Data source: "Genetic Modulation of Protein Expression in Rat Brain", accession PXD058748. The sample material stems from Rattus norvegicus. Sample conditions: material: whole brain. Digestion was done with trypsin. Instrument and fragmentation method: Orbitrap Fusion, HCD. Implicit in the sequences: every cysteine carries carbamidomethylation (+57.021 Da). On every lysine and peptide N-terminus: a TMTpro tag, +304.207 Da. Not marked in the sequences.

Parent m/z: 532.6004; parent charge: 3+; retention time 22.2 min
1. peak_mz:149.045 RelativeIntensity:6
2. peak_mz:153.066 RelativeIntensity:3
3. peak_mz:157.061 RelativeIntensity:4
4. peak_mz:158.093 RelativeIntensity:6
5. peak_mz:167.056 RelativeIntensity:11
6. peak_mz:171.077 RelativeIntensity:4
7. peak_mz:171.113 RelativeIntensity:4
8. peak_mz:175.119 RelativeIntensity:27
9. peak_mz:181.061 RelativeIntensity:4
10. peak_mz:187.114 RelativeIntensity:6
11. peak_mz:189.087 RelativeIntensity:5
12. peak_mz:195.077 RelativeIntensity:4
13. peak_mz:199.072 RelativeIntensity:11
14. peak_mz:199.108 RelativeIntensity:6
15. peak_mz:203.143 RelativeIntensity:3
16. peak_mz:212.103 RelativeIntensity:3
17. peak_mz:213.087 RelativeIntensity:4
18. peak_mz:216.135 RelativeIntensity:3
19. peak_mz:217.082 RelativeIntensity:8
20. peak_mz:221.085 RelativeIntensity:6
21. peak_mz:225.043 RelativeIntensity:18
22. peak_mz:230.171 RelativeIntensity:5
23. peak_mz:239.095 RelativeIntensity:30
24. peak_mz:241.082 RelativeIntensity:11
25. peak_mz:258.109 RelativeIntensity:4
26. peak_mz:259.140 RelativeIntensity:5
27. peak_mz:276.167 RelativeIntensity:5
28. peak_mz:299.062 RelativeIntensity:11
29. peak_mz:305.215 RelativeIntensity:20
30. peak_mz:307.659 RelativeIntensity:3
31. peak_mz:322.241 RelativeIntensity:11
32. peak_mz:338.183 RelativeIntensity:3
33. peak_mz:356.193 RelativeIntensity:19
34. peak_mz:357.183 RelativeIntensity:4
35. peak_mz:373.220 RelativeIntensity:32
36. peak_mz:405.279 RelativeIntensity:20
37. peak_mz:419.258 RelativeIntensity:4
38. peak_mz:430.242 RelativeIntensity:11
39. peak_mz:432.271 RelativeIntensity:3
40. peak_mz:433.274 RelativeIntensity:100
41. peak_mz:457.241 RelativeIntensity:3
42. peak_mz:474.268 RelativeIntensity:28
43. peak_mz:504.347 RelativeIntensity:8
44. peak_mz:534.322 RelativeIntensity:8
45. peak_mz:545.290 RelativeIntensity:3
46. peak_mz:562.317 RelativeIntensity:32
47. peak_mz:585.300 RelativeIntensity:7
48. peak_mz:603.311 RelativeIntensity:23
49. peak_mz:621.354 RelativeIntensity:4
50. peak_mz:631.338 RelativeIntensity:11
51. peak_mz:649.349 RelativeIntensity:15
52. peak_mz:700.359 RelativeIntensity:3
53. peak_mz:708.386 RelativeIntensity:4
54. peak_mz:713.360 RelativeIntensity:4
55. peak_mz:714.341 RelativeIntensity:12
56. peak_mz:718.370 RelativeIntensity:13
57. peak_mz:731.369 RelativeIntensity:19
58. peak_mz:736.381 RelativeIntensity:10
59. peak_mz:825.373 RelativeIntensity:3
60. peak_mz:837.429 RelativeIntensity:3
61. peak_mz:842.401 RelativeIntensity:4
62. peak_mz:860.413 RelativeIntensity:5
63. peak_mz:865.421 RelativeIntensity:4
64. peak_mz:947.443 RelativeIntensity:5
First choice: QESSEQETPTR - 0.99
Modified residues: only the fixed ones
Elemental formula: C58[13C]7H107N17[15N]2O27
Calculated mass: 1594.7759 Da
Error: +2.2 ppm
Share of listed intensity explained: 73%
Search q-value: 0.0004
Observed mass: 1594.779 Da
Peak annotations:
1. peak_mz:149.045 RelativeIntensity:6 id:none
2. peak_mz:153.066 RelativeIntensity:3 id:none
3. peak_mz:157.061 RelativeIntensity:4 id:none
4. peak_mz:158.093 RelativeIntensity:6 id:y1-NH3+
5. peak_mz:167.056 RelativeIntensity:11 id:none
6. peak_mz:171.077 RelativeIntensity:4 id:none
7. peak_mz:171.113 RelativeIntensity:4 id:internal-TP-CO
8. peak_mz:175.119 RelativeIntensity:27 id:y1+
9. peak_mz:181.061 RelativeIntensity:4 id:none
10. peak_mz:187.114 RelativeIntensity:6 id:y3++
11. peak_mz:189.087 RelativeIntensity:5 id:internal-ES-CO
12. peak_mz:195.077 RelativeIntensity:4 id:none
13. peak_mz:199.072 RelativeIntensity:11 id:internal-ES-H2O
14. peak_mz:199.108 RelativeIntensity:6 id:internal-TP
15. peak_mz:203.143 RelativeIntensity:3 id:none
16. peak_mz:212.103 RelativeIntensity:3 id:none
17. peak_mz:213.087 RelativeIntensity:4 id:none
18. peak_mz:216.135 RelativeIntensity:3 id:none
19. peak_mz:217.082 RelativeIntensity:8 id:internal-ES
20. peak_mz:221.085 RelativeIntensity:6 id:none
21. peak_mz:225.043 RelativeIntensity:18 id:none
22. peak_mz:230.171 RelativeIntensity:5 id:none
23. peak_mz:239.095 RelativeIntensity:30 id:none
24. peak_mz:241.082 RelativeIntensity:11 id:none
25. peak_mz:258.109 RelativeIntensity:4 id:internal-EQ
26. peak_mz:259.140 RelativeIntensity:5 id:y2-NH3+
27. peak_mz:276.167 RelativeIntensity:5 id:y2+
28. peak_mz:299.062 RelativeIntensity:11 id:none
29. peak_mz:305.215 RelativeIntensity:20 id:tag ion
30. peak_mz:307.659 RelativeIntensity:3 id:none
31. peak_mz:322.241 RelativeIntensity:11 id:none
32. peak_mz:338.183 RelativeIntensity:3 id:none
33. peak_mz:356.193 RelativeIntensity:19 id:y3-NH3+
34. peak_mz:357.183 RelativeIntensity:4 id:y6-H2O++
35. peak_mz:373.220 RelativeIntensity:32 id:y3+
36. peak_mz:405.279 RelativeIntensity:20 id:a1+
37. peak_mz:419.258 RelativeIntensity:4 id:none
38. peak_mz:430.242 RelativeIntensity:11 id:none
39. peak_mz:432.271 RelativeIntensity:3 id:none
40. peak_mz:433.274 RelativeIntensity:100 id:b1+
41. peak_mz:457.241 RelativeIntensity:3 id:y4-NH3+
42. peak_mz:474.268 RelativeIntensity:28 id:y4+
43. peak_mz:504.347 RelativeIntensity:8 id:none
44. peak_mz:534.322 RelativeIntensity:8 id:a2+
45. peak_mz:545.290 RelativeIntensity:3 id:b2-NH3+
46. peak_mz:562.317 RelativeIntensity:32 id:b2+
47. peak_mz:585.300 RelativeIntensity:7 id:y5-H2O+
48. peak_mz:603.311 RelativeIntensity:23 id:y5+
49. peak_mz:621.354 RelativeIntensity:4 id:a3+
50. peak_mz:631.338 RelativeIntensity:11 id:b3-H2O+
51. peak_mz:649.349 RelativeIntensity:15 id:b3+
52. peak_mz:700.359 RelativeIntensity:3 id:none
53. peak_mz:708.386 RelativeIntensity:4 id:a4+
54. peak_mz:713.360 RelativeIntensity:4 id:y6-H2O+
55. peak_mz:714.341 RelativeIntensity:12 id:y6-NH3+
56. peak_mz:718.370 RelativeIntensity:13 id:b4-H2O+
57. peak_mz:731.369 RelativeIntensity:19 id:y6+
58. peak_mz:736.381 RelativeIntensity:10 id:b4+
59. peak_mz:825.373 RelativeIntensity:3 id:none
60. peak_mz:837.429 RelativeIntensity:3 id:a5+
61. peak_mz:842.401 RelativeIntensity:4 id:y7-H2O+
62. peak_mz:860.413 RelativeIntensity:5 id:y7+
63. peak_mz:865.421 RelativeIntensity:4 id:b5+
64. peak_mz:947.443 RelativeIntensity:5 id:y8+